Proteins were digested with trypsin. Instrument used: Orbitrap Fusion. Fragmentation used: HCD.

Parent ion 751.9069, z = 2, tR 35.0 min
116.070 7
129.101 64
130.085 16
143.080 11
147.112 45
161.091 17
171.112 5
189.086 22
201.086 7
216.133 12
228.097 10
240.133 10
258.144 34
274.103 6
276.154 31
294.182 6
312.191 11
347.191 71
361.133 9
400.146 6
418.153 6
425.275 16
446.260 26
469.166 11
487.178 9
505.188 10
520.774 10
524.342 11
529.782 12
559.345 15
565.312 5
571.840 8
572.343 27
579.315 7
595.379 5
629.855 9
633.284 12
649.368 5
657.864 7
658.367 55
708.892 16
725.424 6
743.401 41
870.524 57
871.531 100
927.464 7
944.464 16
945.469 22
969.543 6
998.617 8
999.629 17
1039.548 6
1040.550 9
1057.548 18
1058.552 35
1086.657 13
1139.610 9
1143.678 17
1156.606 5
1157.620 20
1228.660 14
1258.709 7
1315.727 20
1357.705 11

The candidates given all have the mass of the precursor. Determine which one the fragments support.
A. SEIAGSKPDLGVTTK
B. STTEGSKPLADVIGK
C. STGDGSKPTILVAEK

STGDGSKPTILVAEK (C). Matches among the b and y ions: 1 for A, 3 for B and 17 for C.

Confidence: 0.99
What each peak is:
ion	m/z
y3+	347.191
y1-H2O+	129.101
y8+	870.524
y1+	147.112
y2-H2O+	258.144
y2+	276.154
y4+	446.260
b2+	189.086
b11+	1057.548
a2+	161.091
y1-NH3+	130.085
b10+	944.464
int PTIL	425.275
y5+	559.345
int SK	216.133
b7+	633.284
int PTILV	524.342
int PTI	312.191
b3-H2O+	228.097
b6+	505.188
b4+	361.133
b6-H2O+	487.178
y9+	998.617
y11++	571.840
y13++	657.864
int AE	201.086
b5-H2O+	400.146
int PTI-H2O	294.182
b5+	418.153
int TGD	274.103
b12+	1156.606
int VA	171.112
int PTILVA	595.379